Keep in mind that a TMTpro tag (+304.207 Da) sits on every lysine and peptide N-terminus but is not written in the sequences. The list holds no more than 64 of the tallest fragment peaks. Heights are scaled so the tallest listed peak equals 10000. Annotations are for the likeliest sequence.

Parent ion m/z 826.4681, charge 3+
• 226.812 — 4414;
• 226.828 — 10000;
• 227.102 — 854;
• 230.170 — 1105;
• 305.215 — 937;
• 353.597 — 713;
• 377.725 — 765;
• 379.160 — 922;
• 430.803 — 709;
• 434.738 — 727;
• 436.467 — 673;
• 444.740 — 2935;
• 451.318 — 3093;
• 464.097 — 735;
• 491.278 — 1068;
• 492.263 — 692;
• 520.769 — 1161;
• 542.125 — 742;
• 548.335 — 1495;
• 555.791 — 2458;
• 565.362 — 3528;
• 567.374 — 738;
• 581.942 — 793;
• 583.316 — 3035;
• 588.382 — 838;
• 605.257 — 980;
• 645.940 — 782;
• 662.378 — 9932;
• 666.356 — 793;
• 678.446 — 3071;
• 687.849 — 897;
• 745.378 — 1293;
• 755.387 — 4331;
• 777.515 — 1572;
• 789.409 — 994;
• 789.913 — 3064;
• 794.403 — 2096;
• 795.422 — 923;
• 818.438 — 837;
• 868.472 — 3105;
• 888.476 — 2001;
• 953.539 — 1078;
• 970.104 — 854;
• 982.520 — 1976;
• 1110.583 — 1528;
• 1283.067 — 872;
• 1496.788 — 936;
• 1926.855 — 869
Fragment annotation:
- 755.387: b4
- 565.362: y2
- 868.472: b5
- 451.318: y1
- 678.446: y3
- 982.520: b6
- 777.515: y4
- 1110.583: b7
- 548.335: y2-NH3
- 491.278: b2
- 305.215: intact tag
- 379.160: internal-YTN
Putative IDs:
1) GETYLNQYTNVIVINK 99%
Modifications: only the fixed ones
Monoisotopic mass: 2476.3823 Da
Error: +0.1 ppm
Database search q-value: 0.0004
From protein: L,D-TPase catalytic domain-containing protein (Bd3741, Q6MH22)
Residues: 73-88
Observed mass: 2476.382 Da
Residues whose order the peaks leave open: G1-E2, T3-Y4, Y8-I12

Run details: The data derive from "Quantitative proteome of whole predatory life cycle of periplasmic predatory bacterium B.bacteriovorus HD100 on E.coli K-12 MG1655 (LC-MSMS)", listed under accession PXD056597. The biological source of the sample is Bdellovibrio bacteriovorus HD100. Peptides were generated by digestion with trypsin. For these measurements the instrument was Orbitrap Fusion Lumos.